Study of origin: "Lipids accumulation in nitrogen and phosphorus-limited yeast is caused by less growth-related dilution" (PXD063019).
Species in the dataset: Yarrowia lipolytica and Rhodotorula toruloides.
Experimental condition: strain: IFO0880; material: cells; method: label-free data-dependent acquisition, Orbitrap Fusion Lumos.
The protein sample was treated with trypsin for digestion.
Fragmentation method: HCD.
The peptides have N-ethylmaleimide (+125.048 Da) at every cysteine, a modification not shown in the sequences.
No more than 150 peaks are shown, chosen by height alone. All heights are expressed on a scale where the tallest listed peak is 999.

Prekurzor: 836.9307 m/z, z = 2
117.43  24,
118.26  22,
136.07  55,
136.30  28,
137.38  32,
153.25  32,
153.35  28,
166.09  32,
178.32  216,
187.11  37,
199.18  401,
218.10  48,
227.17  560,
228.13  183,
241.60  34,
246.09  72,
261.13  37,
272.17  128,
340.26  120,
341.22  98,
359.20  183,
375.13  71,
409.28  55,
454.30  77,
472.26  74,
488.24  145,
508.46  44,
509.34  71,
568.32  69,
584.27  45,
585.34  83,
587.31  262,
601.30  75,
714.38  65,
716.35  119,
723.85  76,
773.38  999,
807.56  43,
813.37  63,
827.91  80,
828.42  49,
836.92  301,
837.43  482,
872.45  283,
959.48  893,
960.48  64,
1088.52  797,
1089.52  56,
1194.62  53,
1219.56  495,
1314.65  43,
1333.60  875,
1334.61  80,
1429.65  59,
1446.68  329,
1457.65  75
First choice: LLINMESVGEVESPR (confidence 0.99)
Modified residues: none | Formula: C71H121N19O25S | Bonds covered: 12 of 14 | Observed mass: 1671.847 Da
Assigned peaks:
272.17 → y(2) +PR
359.20 → y(3) +S
488.24 → y(4) +E
587.31 → y(5) +V
716.35 → y(6) +E
773.38 → y(7) +G
872.45 → y(8) +V
959.48 → y(9) +S
1088.52 → y(10) +E
1219.56 → y(11) +M
1333.60 → y(12) +N
1446.68 → y(13) +I
723.85 → y(13) 2+
227.17 → b(2) +LL
340.26 → b(3) +I
454.30 → b(4) +N
585.34 → b(5) +M
714.38 → b(6) +E
1314.65 → b(12)
1429.65 → y(13)-NH3
568.32 → b(5)-NH3
199.18 → a(2)
828.42 → prec-NH3 2+
187.11 → int(SV)
218.10 → int(NM-CO)
228.13 → int(IN)
246.09 → int(NM)
341.22 → int(LIN)
375.13 → int(NME)
472.26 → int(LINM)
960.48 → y(9) M+1
1089.52 → y(10) M+1
1334.61 → y(12) M+1